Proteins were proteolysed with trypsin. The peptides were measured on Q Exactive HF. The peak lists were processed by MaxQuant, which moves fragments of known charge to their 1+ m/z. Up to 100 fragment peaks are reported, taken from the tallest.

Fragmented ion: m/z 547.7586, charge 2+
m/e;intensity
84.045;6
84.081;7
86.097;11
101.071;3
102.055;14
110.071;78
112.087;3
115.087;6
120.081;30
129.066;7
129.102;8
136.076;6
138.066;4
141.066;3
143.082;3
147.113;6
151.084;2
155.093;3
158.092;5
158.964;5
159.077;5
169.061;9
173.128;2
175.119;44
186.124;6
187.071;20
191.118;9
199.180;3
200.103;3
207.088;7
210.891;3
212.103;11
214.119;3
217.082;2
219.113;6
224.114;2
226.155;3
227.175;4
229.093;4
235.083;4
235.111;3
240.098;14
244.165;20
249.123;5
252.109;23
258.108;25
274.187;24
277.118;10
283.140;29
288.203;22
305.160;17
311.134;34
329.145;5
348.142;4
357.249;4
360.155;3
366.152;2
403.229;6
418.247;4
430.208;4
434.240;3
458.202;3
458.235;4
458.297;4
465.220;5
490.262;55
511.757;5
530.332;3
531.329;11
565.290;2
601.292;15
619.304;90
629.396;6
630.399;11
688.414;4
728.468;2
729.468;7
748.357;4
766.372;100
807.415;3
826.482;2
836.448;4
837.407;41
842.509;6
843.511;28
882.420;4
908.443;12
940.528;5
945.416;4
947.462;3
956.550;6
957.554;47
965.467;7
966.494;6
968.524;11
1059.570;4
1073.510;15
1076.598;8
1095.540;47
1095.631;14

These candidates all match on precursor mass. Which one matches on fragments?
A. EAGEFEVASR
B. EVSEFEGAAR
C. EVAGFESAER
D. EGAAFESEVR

Candidate D, EGAAFESEVR. b and y ions matched to peaks: 4 for A, 2 for B, 2 for C and 12 for D.

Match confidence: 0.99
Fragment assignments: y6 766.372 | y5 619.304 | y4 490.262 | y1 175.119 | y7 837.407 | b4-H2O 311.134 | Imm-F 120.081 | b3 258.108 | y2 274.187 | b2 187.071 | y5-H2O 601.292 | b3-H2O 240.098 | a1 102.055 | y8 908.443 | int(FE) 277.118 | b2-H2O 169.061 | int(AF-CO) 191.118 | y9 965.467 | int(GA) 129.066 | int(AA-CO) 115.087 | int(AF) 219.113 | Imm-E-H2O 84.045 | y3 403.229 | y1-NH3 158.092 | int(FE-CO) 249.123 | a2 159.077 | b4 329.145 | y6-H2O 748.357 | int(AA) 143.082 | int(GAA) 200.103 | Imm-R-NH3 112.087 | int(GA-CO) 101.071 | b5-H2O 458.202 | y9-H2O 947.462 | int(ES) 217.082